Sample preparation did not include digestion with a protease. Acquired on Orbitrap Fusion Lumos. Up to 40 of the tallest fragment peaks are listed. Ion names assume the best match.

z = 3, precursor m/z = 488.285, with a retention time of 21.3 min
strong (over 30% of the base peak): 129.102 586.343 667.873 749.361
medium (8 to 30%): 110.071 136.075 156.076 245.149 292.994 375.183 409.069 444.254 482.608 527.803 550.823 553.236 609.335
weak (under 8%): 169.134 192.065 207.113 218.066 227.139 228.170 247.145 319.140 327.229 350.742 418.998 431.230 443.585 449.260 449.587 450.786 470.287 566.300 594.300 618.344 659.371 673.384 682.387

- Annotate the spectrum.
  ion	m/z
y6^2	350.742
y8^2	450.786
y10^2	550.823
y11^2	586.343
y12^2	667.873
b11^2	609.335
b12^2	673.384
y2-18	228.170
p-17^3	482.608
Y immonium	136.075

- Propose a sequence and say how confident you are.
  KYAAEAEKRGLKV (99%)

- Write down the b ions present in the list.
  b11 and b12.

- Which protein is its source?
  Chemosensory protein 4 (CSP4, A0A7T3R153), residues 141 to 153.